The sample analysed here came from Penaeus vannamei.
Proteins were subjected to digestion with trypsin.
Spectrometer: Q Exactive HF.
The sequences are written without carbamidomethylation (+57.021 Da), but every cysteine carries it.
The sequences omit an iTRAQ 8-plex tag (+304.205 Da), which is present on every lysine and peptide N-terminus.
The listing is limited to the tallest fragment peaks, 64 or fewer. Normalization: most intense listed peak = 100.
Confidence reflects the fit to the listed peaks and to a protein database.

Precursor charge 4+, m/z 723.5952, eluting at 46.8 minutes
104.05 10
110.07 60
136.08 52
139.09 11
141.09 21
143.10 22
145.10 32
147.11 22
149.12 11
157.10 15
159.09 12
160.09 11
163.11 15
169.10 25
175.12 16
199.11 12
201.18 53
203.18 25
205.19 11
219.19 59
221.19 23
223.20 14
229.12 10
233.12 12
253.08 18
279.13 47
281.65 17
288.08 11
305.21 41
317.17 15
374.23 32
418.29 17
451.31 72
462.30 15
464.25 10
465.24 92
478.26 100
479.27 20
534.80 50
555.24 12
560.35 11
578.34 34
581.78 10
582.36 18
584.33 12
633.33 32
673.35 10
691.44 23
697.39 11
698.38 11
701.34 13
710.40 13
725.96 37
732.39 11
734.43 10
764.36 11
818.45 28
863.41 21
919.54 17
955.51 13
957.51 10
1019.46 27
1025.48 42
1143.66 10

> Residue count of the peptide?
20 residues in total.

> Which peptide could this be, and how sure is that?
CPAVDGDFPTFFAHPDDCSK (firm, 99%)

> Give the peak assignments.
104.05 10 unassigned
110.07 60 immonium H
136.08 52 unassigned
139.09 11 unassigned
141.09 21 unassigned
143.10 22 unassigned
145.10 32 unassigned
147.11 22 unassigned
149.12 11 unassigned
157.10 15 unassigned
159.09 12 unassigned
160.09 11 unassigned
163.11 15 unassigned
169.10 25 unassigned
175.12 16 unassigned
199.11 12 unassigned
201.18 53 unassigned
203.18 25 unassigned
205.19 11 unassigned
219.19 59 unassigned
221.19 23 unassigned
223.20 14 unassigned
229.12 10 unassigned
233.12 12 unassigned
253.08 18 unassigned
279.13 47 unassigned
281.65 17 unassigned
288.08 11 int(DGD)
305.21 41 whole tag
317.17 15 unassigned
374.23 32 unassigned
418.29 17 unassigned
451.31 72 y1
462.30 15 unassigned
464.25 10 unassigned
465.24 92 b1
478.26 100 unassigned
479.27 20 unassigned
534.80 50 unassigned
555.24 12 int(PAVDGD)
560.35 11 unassigned
578.34 34 unassigned
581.78 10 y7^2
582.36 18 unassigned
584.33 12 unassigned
633.33 32 b3
673.35 10 unassigned
691.44 23 unassigned
697.39 11 unassigned
698.38 11 y3
701.34 13 int(PTFFAH)
710.40 13 unassigned
725.96 37 unassigned
732.39 11 b4
734.43 10 unassigned
764.36 11 y10^2
818.45 28 unassigned
863.41 21 y12^2
919.54 17 unassigned
955.51 13 unassigned
957.51 10 unassigned
1019.46 27 b7
1025.48 42 y6
1143.66 10 unassigned

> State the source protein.
Peritrophin (C7M84_024273, A0A423U1K0), residues 111 to 130; the same sequence is also encoded elsewhere (other genes: 1).

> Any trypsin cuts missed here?
Zero missed sites.

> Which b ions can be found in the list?
b1, b3, b4 and b7.

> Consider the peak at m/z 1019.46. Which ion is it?
The peak at m/z 1019.46 is the ion b7, which here means the first 7 residues (CPAVDGD), charge 1+.